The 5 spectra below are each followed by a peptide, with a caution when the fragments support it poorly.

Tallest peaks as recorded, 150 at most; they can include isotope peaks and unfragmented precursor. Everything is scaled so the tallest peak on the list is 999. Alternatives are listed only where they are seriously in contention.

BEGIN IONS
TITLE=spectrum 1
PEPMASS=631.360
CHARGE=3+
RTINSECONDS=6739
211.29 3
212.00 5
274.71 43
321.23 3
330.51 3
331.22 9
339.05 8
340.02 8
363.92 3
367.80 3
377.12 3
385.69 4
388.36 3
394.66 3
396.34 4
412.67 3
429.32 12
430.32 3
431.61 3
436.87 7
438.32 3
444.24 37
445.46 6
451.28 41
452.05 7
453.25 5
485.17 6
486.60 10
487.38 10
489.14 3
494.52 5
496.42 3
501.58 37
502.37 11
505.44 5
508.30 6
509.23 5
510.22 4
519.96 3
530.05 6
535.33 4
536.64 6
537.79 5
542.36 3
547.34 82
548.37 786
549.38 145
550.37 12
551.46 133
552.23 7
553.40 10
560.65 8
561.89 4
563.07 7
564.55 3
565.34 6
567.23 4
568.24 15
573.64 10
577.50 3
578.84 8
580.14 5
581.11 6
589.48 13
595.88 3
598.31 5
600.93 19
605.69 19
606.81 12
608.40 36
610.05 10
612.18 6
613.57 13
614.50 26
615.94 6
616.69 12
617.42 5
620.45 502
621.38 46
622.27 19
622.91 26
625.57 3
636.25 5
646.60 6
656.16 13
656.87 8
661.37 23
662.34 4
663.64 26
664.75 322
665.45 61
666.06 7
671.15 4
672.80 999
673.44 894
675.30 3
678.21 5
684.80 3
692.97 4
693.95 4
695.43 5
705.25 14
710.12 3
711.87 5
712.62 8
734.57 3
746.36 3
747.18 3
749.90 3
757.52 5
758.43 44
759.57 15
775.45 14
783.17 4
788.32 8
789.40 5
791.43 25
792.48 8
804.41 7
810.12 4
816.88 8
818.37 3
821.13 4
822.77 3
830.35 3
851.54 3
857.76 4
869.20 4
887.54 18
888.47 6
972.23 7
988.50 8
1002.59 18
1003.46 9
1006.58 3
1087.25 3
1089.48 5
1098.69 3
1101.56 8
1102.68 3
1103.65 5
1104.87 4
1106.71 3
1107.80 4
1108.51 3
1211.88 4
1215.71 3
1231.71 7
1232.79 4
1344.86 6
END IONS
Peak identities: none
Hits: not identified

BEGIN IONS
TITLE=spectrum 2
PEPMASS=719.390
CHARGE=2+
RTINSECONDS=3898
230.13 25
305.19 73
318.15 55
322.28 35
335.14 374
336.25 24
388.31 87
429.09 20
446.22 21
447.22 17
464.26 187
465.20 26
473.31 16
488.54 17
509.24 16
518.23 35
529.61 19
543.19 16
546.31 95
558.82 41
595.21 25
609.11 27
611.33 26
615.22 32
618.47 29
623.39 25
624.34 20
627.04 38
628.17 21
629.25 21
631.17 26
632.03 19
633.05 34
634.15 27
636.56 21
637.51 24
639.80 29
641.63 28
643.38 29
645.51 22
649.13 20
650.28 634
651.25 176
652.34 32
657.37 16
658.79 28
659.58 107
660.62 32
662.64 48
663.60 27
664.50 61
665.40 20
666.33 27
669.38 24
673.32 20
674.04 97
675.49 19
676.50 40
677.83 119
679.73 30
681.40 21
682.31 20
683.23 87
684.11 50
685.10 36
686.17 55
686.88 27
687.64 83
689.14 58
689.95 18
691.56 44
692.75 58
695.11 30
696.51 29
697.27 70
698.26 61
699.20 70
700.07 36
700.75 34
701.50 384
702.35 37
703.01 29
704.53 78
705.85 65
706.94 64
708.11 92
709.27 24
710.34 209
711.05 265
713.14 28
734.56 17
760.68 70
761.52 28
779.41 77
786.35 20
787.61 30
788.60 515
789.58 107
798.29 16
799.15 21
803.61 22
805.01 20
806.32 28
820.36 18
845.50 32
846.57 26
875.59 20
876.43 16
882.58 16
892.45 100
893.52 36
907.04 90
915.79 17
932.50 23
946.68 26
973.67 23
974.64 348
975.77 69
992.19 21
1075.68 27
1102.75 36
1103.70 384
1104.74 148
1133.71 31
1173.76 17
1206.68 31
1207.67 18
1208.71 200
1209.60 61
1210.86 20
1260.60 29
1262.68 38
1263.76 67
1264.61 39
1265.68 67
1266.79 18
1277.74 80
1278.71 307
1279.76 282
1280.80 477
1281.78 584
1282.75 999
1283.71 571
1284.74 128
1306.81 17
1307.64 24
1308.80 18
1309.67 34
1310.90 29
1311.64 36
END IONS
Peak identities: 335.14 (y2), 464.26 (y3), 650.28 (y5), 779.41 (y6), 892.45 (y7), 546.31 (b2), 659.58 (b3), 788.60 (b4), 974.64 (b6), 1103.70 (b7), 1263.76 (b8), 318.15 (y2-NH3), 446.22 (y3-H2O), 710.34 (parent-H2O++), 465.20 (y3 iso1), 651.25 (y5 iso1), 660.62 (b3 iso1), 789.58 (b4 iso1), 893.52 (y7 iso1), 975.77 (b6 iso1), 1104.74 (b7 iso1), 1264.61 (b8 iso1)
Hits:
1. K(+304.21)LLEGEEC(+57.02)R (80%)

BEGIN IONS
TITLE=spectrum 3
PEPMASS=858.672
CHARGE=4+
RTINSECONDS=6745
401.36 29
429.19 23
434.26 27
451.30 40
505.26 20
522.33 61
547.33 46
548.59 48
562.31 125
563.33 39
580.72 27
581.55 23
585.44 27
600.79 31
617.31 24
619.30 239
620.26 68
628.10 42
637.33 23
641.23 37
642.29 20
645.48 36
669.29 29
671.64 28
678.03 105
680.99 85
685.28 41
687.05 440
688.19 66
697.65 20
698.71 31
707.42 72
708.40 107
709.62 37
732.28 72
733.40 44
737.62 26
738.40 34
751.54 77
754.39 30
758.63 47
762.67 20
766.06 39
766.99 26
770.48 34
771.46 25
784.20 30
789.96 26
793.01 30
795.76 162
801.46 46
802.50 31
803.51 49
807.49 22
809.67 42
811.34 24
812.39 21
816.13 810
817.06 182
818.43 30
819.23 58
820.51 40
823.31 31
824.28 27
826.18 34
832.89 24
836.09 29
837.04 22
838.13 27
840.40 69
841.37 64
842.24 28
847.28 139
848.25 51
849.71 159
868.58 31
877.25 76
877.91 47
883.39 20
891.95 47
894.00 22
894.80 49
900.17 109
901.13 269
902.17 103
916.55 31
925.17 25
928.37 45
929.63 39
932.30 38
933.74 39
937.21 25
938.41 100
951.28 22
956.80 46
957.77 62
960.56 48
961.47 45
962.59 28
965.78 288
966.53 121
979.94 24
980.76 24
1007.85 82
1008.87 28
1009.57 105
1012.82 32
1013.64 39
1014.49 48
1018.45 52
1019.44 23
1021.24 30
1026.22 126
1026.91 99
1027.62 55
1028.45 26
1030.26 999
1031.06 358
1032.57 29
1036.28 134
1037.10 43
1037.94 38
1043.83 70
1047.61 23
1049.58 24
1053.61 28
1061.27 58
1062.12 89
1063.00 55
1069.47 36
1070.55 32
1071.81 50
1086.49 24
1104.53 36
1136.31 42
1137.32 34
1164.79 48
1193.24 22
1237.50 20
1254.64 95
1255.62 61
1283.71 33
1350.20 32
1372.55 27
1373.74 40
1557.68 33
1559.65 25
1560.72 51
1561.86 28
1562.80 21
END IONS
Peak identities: 505.26 (y5), 562.31 (y6), 619.30 (y7), 847.28 (y9), 960.56 (y10), 1047.61 (y11), 1104.53 (y12), 1373.74 (y15), 1007.85 (y21++), 1036.28 (y22++), 916.55 (b6), 680.99 (b10++), 816.13 (b13++), 900.17 (b15++), 965.78 (b16++), 1030.26 (b17++), 563.33 (y6 iso1), 620.26 (y7 iso1), 848.25 (y9 iso1)
Hits:
1. (+304.21)-LQAALDDEEAGGRPAMEPGN(+0.98)GSLDLGGDSAGR (70%)
2. (+304.21)-LQAALDDEEAGGRPAMEPGNGSLDLGGDSAGR isolated at M+1 (20%)

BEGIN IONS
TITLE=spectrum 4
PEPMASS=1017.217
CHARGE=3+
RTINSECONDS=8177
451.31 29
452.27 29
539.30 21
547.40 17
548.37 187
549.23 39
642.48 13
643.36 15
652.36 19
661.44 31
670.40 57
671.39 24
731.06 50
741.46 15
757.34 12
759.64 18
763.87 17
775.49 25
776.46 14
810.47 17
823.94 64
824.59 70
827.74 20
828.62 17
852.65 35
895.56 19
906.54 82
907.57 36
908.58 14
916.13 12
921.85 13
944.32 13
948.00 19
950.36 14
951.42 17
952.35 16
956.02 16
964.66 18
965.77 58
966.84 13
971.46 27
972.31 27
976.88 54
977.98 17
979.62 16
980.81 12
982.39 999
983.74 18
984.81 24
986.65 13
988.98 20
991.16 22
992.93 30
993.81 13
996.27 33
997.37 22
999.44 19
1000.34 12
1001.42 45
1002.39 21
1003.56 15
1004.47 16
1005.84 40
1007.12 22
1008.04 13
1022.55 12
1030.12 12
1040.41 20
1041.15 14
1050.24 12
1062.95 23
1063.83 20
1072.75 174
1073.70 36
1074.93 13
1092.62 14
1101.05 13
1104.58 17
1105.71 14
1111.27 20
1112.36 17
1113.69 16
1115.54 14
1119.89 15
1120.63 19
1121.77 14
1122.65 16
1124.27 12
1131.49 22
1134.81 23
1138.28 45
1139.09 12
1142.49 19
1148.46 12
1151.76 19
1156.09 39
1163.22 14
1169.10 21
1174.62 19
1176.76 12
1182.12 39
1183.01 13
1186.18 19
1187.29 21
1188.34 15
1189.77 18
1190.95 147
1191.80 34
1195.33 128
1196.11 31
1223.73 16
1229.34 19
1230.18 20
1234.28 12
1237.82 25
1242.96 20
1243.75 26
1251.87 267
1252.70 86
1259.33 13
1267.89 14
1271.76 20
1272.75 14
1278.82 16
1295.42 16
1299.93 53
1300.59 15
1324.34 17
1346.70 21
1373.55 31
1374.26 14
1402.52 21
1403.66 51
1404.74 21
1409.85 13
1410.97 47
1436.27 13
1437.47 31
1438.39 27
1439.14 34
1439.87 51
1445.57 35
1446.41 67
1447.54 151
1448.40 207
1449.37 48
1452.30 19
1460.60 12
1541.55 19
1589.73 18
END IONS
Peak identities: none
Hits: no reliable match

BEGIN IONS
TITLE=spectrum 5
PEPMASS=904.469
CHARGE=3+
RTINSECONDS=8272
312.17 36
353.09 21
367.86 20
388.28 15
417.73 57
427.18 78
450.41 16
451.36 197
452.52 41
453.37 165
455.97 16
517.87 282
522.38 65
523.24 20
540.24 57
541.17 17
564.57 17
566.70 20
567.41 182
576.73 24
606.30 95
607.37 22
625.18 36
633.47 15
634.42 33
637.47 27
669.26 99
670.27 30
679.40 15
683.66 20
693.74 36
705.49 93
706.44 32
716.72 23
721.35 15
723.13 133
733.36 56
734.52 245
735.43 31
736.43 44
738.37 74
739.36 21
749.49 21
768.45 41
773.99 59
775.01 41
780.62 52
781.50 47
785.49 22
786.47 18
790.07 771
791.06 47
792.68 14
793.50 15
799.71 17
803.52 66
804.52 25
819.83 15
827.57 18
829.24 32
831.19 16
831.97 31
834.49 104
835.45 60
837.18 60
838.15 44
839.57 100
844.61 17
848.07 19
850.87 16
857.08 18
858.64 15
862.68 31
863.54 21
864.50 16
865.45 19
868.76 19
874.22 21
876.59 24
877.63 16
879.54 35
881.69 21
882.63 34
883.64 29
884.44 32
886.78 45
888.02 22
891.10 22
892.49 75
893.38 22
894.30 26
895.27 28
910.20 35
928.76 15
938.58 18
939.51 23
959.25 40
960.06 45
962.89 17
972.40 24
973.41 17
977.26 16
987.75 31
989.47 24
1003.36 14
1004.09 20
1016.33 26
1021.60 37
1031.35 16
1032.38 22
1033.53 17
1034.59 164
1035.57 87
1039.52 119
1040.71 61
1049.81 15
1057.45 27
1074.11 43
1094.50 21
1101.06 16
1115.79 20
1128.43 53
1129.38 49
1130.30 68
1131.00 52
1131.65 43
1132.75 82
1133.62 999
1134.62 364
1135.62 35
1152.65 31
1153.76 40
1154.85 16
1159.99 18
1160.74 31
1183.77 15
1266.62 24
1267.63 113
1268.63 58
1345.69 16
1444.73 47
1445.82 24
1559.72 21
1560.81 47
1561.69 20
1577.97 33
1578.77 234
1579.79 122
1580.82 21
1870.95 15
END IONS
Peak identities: 451.36 (y1), 522.38 (y2), 637.47 (y3), 1039.52 (y6), 1152.65 (y7), 1267.63 (y8), 1578.77 (y11), 790.07 (y11++), 839.57 (y12++), 939.51 (y14++), 1004.09 (y15++), 606.30 (b3), 705.49 (b4), 834.49 (b5), 453.37 (b6++), 1034.59 (b7), 517.87 (b7++), 1133.62 (b8), 567.41 (b8++), 1345.69 (b10), 1444.73 (b11), 723.13 (b11++), 1559.72 (b12), 1560.81 (y11-H2O), 452.52 (y1 iso1), 523.24 (y2 iso1), 607.37 (b3 iso1), 706.44 (b4 iso1), 835.45 (b5 iso1), 1035.57 (b7 iso1), 1040.71 (y6 iso1), 1134.62 (b8 iso1), 1268.63 (y8 iso1), 1445.82 (b11 iso1), 1561.69 (y11-H2O iso1), 1579.79 (y11 iso1)
Hits:
1. (+304.21)-GPFVEAEVPDVDLEC(+57.02)P(+15.99)DAK(+304.21) (45%)

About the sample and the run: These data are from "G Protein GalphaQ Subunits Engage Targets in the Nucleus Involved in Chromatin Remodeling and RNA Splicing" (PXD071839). The origin of the sample is Homo sapiens. Recorded for this sample: strain: HEK293A; material: cells; extract: streptavidin pulldown of biotinylated proteins; multiplexed conditions: Galphaq(Q209L)-TurboID, Galphaq(wild type)-TurboID, TurboID-CaaX control. Cleavage enzyme: trypsin. Fragment spectra were generated by CID and measured on Orbitrap Fusion. The fragment scans are low resolution (about ±0.5 m/z).